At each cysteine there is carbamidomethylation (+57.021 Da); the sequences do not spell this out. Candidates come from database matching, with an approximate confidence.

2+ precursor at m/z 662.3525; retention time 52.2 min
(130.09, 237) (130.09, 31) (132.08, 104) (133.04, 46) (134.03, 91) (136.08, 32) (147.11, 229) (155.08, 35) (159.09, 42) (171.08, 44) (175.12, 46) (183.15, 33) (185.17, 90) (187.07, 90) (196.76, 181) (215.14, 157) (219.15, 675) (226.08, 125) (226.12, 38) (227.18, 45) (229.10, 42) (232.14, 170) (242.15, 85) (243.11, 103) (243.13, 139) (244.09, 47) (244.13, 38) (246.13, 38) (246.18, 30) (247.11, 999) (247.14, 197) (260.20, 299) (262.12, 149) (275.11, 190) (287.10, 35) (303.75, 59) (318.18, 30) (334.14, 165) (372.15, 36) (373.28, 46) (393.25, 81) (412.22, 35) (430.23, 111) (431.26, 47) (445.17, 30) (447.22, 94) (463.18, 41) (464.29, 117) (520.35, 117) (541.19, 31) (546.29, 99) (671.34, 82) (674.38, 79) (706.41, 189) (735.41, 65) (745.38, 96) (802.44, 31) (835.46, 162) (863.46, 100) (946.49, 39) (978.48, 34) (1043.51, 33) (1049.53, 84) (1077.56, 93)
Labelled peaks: {"y1": 147.11, "y2": 260.20, "y3": 373.28, "y4": 520.35, "y6": 706.41, "y7": 835.46, "y9": 1077.56, "b2": 247.14, "y1-NH3": 130.09, "y8-NH3": 946.49, "a2": 219.15, "int. GEF": 334.14, "int. NQE": 372.15, "int. GEFI": 447.22, "int. EGEF": 463.18}
Match: VFNQEGEFILK, probability 0.99
Calculated mass: 1322.6871 Da | Precursor mass error: +2.6 ppm | Explained intensity: 37% | Source protein: Tripartite motif-containing protein 2 (TRIM2, A0A3Q2LI79) | Location: 709-719 | Precursor neutral mass: 1322.690 Da | Residues whose order the peaks leave open: V1-F2, N3-Q4, G6-E7

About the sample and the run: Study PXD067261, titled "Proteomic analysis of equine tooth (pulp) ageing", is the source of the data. Organism of origin: Equus caballus. Recorded for this sample: material: dental pulp of cheek tooth; extract: guanidine hydrochloride extract. The digest was prepared with trypsin. Measurements were performed with Q Exactive HF as the instrument.